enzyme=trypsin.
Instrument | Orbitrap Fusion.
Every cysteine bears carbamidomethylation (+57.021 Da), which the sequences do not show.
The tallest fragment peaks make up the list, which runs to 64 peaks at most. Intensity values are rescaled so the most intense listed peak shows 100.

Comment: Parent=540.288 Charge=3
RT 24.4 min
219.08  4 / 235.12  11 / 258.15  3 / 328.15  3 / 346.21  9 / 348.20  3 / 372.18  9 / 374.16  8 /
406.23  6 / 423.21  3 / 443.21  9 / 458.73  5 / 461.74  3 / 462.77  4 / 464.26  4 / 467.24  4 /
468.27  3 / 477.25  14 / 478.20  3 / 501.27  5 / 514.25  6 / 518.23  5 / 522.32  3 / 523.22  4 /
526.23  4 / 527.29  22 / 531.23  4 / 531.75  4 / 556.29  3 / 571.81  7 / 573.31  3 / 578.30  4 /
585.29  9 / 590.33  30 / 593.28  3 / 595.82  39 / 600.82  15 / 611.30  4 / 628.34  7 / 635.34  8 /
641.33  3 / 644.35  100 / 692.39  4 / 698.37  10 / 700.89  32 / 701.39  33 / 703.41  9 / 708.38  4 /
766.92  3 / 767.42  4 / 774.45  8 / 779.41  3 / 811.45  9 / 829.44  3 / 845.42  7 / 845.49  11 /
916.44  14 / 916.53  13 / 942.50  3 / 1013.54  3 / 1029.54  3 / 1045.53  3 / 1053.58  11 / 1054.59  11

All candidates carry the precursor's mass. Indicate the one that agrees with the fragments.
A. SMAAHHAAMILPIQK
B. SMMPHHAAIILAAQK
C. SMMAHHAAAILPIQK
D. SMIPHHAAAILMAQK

SMIPHHAAAILMAQK, choice D. Matching b and y ions: 1 for A, 2 for B, 1 for C and 18 for D.

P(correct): 0.99
Peak identities: y12^2 (644.35) | y11^2 (595.82) | y13^2 isotope (701.39) | y13^2 (700.89) | y5 (590.33) | y10^2 (527.29) | y4 (477.25) | b9 (916.44) | y9 (916.53) | y10 isotope (1054.59) | y8 (845.49) | y10 (1053.58) | y3 (346.21) | int. PHHAAA (585.29) | y6 (703.41) | int. PHHA (443.21) | int. PHH (372.18) | y7 (774.45) | b11^2 (571.81) | b8 (845.42) | int. PHHAA (514.25) | b9^2 (458.73) | y13-17^2 (692.39) | int. IPH (348.20) | y5-17 (573.31) | b8^2 (423.21) | y2-17 (258.15) | b10 (1029.54)